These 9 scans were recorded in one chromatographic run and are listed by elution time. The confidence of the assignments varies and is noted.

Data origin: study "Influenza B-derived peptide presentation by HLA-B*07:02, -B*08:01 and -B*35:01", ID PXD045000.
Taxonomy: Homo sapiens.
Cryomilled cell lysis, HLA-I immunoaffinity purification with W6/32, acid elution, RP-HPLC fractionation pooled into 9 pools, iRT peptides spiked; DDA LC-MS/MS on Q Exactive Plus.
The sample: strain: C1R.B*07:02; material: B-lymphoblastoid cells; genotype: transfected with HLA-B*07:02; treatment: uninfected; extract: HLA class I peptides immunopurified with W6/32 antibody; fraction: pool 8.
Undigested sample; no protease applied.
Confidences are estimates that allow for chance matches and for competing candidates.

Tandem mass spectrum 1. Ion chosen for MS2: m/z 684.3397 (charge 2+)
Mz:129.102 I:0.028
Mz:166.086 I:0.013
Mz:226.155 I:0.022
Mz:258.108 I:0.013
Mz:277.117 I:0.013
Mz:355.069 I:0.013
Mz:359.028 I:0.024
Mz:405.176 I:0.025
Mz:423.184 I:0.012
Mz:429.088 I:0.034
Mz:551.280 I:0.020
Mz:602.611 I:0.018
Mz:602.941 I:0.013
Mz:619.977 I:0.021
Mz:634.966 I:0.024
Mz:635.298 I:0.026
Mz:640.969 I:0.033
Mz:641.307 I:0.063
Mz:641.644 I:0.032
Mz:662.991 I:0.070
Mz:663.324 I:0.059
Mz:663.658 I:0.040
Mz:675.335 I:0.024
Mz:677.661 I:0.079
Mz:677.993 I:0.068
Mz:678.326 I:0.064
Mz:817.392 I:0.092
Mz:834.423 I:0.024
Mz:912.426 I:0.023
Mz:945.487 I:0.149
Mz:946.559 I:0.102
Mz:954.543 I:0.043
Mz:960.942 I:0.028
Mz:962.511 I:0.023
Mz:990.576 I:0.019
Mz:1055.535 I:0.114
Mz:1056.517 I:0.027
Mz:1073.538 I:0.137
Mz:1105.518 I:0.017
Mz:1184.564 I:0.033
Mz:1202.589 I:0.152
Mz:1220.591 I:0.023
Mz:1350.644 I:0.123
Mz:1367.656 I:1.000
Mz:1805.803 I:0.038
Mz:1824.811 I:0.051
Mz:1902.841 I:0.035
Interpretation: RPYTNGQKQEF
Certainty: 90%
Peak labels: 166.09 = y1 | 277.12 = y2-H2O | 405.18 = y3-H2O | 423.18 = y3 | 551.28 = y4 | 675.34 = prec-H2O++ | 817.39 = b7 | 945.49 = b8 | 1055.54 = b9-H2O | 1056.52 = b9-NH3 | 1073.54 = b9 | 1184.56 = b10-H2O | 1202.59 = b10 | 1367.66 = prec

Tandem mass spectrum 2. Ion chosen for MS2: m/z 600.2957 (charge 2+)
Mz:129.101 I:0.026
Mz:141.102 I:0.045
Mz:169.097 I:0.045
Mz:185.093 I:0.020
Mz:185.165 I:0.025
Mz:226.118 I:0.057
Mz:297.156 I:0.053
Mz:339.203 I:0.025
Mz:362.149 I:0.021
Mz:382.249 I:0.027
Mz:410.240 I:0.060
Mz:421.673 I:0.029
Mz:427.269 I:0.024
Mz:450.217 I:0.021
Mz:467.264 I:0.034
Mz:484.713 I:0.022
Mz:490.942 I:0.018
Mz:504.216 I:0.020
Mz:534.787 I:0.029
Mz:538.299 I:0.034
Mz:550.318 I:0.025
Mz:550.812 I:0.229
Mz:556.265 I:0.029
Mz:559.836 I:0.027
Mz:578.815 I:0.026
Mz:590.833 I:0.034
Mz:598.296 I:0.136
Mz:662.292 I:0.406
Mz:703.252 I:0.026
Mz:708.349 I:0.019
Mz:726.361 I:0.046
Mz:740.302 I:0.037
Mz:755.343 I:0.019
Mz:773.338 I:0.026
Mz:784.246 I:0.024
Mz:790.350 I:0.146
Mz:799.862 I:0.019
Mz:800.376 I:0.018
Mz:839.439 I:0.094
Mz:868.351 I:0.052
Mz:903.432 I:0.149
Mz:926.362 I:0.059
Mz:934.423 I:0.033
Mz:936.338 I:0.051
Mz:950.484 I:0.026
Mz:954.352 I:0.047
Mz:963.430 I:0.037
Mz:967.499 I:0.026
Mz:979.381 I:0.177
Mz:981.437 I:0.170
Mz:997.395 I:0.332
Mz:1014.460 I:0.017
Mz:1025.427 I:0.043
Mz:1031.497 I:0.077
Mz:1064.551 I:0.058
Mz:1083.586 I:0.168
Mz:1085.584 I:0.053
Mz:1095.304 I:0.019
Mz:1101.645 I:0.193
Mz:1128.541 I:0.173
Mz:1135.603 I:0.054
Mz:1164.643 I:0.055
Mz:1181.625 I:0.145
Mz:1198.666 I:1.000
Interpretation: APQLQPDRM[Oxidation]Q
Certainty: 99%
Peak labels: 141.10 = a2 | 169.10 = b2 | 297.16 = b3 | 339.20 = int. PQL | 410.24 = b4 | 450.22 = y3 | 467.26 = int. PQLQ | 538.30 = b5 | 556.27 = y9-NH3++ | 598.30 = y5-CH4SO | 662.29 = y5 | 790.35 = y6 | 839.44 = y7-CH4SO | 903.43 = y7 | 967.50 = y8-CH4SO | 1014.46 = y8-NH3 | 1031.50 = y8 | 1064.55 = y9-CH4SO | 1128.54 = y9

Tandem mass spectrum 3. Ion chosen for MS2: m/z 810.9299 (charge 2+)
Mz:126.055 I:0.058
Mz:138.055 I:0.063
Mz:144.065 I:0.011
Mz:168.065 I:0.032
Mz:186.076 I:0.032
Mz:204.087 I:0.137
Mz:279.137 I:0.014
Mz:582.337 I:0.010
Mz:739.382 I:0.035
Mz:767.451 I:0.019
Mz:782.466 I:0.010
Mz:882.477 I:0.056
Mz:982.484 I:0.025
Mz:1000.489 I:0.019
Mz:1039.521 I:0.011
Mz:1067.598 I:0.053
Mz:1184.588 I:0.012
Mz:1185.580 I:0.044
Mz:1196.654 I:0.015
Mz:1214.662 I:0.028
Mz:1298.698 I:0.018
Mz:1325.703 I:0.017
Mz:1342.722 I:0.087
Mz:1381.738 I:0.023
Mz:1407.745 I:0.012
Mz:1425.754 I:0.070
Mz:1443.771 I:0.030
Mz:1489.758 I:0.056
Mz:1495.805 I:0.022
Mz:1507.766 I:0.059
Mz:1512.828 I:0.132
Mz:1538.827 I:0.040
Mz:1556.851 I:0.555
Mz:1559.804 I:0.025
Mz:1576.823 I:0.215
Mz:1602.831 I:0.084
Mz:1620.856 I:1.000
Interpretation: TPRNIGKDGKFQM[Oxidation]L
Certainty: 90%
Peak labels: 279.14 = y2 | 582.34 = b5 | 739.38 = y6 | 767.45 = b7 | 882.48 = b8 | 1039.52 = y9 | 1067.60 = b10 | 1196.65 = b11-H2O | 1214.66 = b11 | 1325.70 = b12-NH3 | 1342.72 = b12 | 1425.75 = b13-CH4SO | 1489.76 = b13 | 1620.86 = prec

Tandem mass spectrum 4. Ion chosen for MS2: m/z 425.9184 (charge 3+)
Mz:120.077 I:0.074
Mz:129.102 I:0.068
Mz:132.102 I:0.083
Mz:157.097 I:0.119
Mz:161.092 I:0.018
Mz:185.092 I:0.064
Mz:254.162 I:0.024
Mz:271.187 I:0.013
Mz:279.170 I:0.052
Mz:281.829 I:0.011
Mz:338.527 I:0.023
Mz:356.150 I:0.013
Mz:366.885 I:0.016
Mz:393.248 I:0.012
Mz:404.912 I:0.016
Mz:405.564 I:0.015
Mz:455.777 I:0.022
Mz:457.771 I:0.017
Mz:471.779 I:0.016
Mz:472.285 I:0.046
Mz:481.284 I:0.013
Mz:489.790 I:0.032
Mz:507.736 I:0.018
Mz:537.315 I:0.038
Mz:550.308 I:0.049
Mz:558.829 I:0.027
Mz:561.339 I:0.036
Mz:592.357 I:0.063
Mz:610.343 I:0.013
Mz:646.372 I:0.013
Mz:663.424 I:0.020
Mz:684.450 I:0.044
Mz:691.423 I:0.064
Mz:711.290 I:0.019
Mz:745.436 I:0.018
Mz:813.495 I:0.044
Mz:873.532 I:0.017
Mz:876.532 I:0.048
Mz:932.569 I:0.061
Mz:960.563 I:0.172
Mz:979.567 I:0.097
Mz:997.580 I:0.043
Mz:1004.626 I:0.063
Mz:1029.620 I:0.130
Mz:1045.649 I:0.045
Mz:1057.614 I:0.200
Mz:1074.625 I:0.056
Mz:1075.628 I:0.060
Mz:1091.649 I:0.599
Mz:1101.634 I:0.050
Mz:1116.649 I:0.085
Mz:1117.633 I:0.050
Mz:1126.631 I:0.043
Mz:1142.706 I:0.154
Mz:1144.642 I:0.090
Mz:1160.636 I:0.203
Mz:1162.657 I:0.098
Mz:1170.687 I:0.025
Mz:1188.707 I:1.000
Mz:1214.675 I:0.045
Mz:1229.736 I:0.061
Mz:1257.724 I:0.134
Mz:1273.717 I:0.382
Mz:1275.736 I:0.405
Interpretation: SPSKARLKEFL
Certainty: 99%
Peak labels: 132.10 = y1 | 157.10 = a2 | 185.09 = b2 | 279.17 = y2 | 876.53 = y7 | 979.57 = b9-H2O | 997.58 = b9 | 1004.63 = y8 | 1074.63 = y9-NH3 | 1075.63 = y9-NH3 isotope | 1091.65 = y9 | 1116.65 = a10 | 1126.63 = b10-H2O | 1144.64 = b10 | 1170.69 = y10-H2O | 1188.71 = y10 | 1275.74 = prec

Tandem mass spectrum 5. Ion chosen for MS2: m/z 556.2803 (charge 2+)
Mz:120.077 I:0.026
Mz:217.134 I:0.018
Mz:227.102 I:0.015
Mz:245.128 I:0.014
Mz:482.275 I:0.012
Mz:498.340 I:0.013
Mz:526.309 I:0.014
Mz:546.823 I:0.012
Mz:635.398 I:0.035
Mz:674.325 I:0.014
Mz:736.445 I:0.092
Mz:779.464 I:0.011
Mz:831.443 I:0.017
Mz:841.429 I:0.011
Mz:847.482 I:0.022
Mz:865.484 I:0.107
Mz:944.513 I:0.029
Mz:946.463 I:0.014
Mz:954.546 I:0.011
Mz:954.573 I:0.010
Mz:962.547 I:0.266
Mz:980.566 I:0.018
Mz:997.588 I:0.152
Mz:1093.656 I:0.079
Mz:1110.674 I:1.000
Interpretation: [Gln->pyro-Glu]-QPRPPDKGSF
Certainty: 60%
Other possibilities: none of these, 40%
Peak labels: 674.33 = b6 | 841.43 = b8-H2O | 946.46 = b9
Further peaks fit a co-eluting peptide: FPETHRPLL [z=2] - 245.13 = b2 | 498.34 = y4 | 635.40 = y5 | 736.45 = y6 | 865.48 = y7 | 962.55 = y8

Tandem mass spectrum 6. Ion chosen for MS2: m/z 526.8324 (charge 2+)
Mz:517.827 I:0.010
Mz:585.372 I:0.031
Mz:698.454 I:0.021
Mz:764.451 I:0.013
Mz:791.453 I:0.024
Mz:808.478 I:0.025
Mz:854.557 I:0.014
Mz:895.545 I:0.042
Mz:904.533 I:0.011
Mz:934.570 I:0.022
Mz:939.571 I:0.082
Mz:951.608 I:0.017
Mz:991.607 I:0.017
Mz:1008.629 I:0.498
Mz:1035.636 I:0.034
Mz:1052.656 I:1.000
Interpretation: TPRIPSRLL
Certainty: 90%
Peak labels: 517.83 = prec-H2O++ | 585.37 = y5 | 698.45 = y6 | 791.45 = b7-NH3 | 808.48 = b7 | 854.56 = y7 | 904.53 = b8-NH3 | 951.61 = y8 | 1052.66 = prec

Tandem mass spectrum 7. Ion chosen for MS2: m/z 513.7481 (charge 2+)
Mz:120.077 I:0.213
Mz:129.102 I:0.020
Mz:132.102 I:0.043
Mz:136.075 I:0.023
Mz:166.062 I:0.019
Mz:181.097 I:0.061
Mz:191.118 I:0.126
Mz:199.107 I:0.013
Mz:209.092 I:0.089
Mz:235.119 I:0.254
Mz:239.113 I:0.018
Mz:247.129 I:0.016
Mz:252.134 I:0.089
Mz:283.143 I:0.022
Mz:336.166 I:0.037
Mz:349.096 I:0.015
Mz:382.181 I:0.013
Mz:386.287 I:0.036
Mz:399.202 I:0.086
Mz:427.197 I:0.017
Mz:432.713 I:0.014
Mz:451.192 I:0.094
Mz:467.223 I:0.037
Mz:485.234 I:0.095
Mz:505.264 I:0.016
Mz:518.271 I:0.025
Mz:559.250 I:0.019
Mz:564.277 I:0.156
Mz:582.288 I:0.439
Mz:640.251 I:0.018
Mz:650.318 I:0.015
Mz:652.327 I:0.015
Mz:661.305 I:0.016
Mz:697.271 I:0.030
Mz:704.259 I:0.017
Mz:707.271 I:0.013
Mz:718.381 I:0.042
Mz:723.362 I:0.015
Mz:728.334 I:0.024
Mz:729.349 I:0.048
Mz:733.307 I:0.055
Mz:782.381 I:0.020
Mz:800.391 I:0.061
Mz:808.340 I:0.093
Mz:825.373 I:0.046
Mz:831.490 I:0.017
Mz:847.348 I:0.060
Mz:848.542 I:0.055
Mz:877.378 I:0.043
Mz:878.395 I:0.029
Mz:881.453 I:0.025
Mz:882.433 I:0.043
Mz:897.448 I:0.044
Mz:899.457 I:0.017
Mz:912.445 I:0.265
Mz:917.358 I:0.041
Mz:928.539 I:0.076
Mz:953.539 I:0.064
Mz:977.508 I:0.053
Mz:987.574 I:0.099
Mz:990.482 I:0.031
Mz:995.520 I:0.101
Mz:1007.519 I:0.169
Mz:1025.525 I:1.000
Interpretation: EPAFPHTDL
Certainty: 99%
Peak labels: 132.10 = y1 | 199.11 = a2 | 209.09 = b2-H2O | 247.13 = y2 | 336.17 = int. PHT | 427.20 = b4-H2O | 451.19 = int. PHTD | 467.22 = y4-H2O | 485.23 = y4 | 564.28 = y5-H2O | 582.29 = y5 | 661.31 = b6-H2O | 729.35 = y6 | 782.38 = y7-H2O | 800.39 = y7 | 877.38 = b8-H2O | 897.45 = y8

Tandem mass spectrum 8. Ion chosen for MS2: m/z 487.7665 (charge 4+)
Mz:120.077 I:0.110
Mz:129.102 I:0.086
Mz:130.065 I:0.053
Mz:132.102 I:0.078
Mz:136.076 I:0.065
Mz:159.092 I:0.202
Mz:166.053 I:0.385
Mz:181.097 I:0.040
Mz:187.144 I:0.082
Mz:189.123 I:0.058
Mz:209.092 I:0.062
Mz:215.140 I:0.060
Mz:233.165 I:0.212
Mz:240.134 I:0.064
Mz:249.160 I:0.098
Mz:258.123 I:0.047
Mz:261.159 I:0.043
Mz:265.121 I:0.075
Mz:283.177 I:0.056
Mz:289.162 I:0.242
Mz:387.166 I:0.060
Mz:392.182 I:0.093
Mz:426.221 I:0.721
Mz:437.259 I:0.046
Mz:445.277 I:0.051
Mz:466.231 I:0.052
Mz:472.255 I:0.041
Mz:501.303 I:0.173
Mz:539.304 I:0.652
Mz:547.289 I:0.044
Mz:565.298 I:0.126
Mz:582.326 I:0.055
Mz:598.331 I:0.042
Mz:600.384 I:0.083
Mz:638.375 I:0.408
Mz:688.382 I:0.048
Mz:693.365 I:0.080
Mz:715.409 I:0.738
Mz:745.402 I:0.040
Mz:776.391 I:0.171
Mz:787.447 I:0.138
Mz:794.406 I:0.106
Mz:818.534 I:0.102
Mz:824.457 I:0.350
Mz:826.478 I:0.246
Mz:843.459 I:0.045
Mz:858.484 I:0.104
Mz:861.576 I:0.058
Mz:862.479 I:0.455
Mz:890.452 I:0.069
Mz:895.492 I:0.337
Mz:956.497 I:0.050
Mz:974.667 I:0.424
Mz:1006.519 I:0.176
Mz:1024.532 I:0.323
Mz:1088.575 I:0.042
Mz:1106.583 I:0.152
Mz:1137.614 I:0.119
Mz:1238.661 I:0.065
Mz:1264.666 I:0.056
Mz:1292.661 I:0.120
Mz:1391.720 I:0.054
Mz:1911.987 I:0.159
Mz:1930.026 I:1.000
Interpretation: QPEKVQTLEAWVIHGGR
Certainty: 99%
Peak labels: 159.09 = imm W | 187.14 = int. TL-CO | 209.09 = b2-NH3 | 215.14 = int. TL | 258.12 = int. AW | 289.16 = y3 | 387.17 = int. EAW | 426.22 = y4 | 466.23 = b4-NH3 | 539.30 = y5 | 565.30 = b5-NH3 | 582.33 = b5 | 638.38 = y6 | 693.37 = b6-NH3 | 794.41 = b7-NH3 | 824.46 = y7 | 895.49 = y8 | 1006.52 = y9-H2O | 1024.53 = y9 | 1106.58 = b10-H2O | 1137.61 = y10 | 1238.66 = y11 | 1292.66 = b11-H2O | 1391.72 = b12-H2O

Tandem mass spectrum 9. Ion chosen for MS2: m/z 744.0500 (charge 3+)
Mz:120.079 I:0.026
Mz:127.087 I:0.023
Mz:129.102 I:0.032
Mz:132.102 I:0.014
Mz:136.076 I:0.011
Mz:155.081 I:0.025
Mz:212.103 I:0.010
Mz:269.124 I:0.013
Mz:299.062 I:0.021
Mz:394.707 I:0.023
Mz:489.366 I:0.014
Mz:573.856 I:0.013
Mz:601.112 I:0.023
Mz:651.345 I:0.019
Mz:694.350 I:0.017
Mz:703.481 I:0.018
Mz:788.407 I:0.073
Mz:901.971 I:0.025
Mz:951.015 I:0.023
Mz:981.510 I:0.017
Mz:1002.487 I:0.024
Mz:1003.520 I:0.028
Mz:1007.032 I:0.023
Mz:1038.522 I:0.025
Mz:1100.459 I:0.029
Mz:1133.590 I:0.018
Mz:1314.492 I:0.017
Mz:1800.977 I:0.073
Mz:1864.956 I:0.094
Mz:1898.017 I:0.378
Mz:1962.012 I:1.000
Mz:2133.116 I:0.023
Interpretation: GPNPPYM[Oxidation]VLLESKHFTRDL
Certainty: 90%
Peak labels: 120.08 = imm F | 127.09 = a2 | 132.10 = y1 | 136.08 = imm Y | 155.08 = b2 | 212.10 = int. PN | 269.12 = b3 | 394.71 = y6++ | 651.35 = y5 | 788.41 = y6 | 981.51 = y16++ | 1003.52 = y8 | 1038.52 = y17++ | 1864.96 = y15 | 1898.02 = y16-CH4SO | 1962.01 = y16